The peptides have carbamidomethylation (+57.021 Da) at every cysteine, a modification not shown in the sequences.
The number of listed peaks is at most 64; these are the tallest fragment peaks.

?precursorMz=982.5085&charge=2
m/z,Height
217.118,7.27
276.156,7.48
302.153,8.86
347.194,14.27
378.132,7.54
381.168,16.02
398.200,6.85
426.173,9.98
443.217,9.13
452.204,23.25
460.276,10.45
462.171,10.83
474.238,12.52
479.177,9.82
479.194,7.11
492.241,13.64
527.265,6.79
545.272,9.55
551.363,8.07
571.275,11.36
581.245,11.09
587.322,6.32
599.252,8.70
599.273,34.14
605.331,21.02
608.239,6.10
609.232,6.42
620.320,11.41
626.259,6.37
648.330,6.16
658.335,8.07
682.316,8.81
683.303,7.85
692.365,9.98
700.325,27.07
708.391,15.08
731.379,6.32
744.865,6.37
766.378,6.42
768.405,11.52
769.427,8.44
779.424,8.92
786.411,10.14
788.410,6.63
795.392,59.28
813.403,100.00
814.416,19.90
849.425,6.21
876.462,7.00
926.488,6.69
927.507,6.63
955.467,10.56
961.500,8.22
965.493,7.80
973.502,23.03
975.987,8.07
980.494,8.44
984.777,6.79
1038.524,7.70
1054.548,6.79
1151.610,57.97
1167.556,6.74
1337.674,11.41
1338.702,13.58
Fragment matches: 813.403 (b7), 795.392 (b7-H2O), 1151.610 (y10), 599.273 (b5), 700.325 (b6), 452.204 (b4), 973.502 (precursor-H2O++), 381.168 (b3), 708.391 (y6), 347.194 (y3), 571.275 (a5), 460.276 (y4), 545.272 (internal-PQFAT), 779.424 (y7), 682.316 (b6-H2O), 1038.524 (b9), 276.156 (y2), 876.462 (y15-H2O++), 1054.548 (y9), 1167.556 (b10-H2O), 926.488 (y8)
Rank 1: HGWAFTIPQFATFLAEK
Confidence: 0.99
Calculated monoisotopic mass: 1962.9992 Da; Error: +1.6 ppm; Explained intensity: 54%; Bond coverage: 12 of 16; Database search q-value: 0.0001; Observed mass: 1963.002 Da; Order taken from the database: H1-W3, T12-F13, E16-K17

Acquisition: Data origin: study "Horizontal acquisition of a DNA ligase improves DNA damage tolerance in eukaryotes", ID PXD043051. The analysed material came from Adineta vaga. The sample: material: whole animal soluble protein extract. The protease used was trypsin. The data come from timsTOF Pro.